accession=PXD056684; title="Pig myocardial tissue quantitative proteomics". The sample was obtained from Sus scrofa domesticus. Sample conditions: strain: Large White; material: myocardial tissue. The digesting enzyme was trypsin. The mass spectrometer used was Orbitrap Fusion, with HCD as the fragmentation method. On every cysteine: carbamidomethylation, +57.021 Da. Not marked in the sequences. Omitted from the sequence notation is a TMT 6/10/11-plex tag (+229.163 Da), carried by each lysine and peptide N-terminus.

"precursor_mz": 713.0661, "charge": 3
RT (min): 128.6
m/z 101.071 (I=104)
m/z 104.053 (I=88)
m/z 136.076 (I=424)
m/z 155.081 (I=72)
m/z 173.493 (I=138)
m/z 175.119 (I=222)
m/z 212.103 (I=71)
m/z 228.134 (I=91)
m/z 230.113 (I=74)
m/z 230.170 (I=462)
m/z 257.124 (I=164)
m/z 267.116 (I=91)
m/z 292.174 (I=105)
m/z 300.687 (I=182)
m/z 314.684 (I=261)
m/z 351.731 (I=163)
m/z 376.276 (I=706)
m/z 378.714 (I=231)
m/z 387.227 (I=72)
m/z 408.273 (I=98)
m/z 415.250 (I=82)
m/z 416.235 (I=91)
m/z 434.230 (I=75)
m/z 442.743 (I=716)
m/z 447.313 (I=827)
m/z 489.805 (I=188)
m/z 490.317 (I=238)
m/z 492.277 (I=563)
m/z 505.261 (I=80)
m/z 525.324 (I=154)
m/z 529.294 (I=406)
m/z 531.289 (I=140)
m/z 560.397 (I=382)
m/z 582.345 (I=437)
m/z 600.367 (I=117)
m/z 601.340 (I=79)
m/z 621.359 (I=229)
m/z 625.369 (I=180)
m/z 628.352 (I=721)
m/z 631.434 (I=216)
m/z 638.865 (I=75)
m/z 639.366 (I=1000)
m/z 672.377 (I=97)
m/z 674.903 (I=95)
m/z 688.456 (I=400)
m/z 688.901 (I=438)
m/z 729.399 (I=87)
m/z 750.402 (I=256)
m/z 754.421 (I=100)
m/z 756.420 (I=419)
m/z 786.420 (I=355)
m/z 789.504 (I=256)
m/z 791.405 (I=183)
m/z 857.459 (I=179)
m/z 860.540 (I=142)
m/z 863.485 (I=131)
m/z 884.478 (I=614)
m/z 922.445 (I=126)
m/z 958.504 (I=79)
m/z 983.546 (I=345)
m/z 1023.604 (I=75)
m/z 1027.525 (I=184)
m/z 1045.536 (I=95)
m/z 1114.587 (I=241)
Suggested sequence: GQNVQQVMYATGALAK (0.99)
Modifications: only the fixed ones; Matched intensity: 42%; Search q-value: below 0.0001
Peak identities: immonium Q 101.071 | immonium M 104.053 | immonium Y 136.076 | int. ATG-H2O 212.103 | int. VQ 228.134 | int. ATG 230.113 | cleaved tag 230.170 | int. QQ 257.124 | y_1 376.276 | b_2 415.250 | y_2 447.313 | b_3 529.294 | y_3 560.397 | y_4 631.434 | y_5 688.456 | b_5 756.420 | y_6 789.504 | y_7 860.540 | b_6 884.478 | b_7 983.546 | y_8 1023.604 | b_8 1114.587
Likely interfering peptide: LEEAGGATSVQIEMNK (3+), giving y_2 490.317 | b_3 601.340 | y_3 621.359 | b_4 672.377 | b_5 729.399 | y_4 750.402 | b_6 786.420 | b_7 857.459 | y_5 863.485 | b_8 958.504 | b_9 1045.536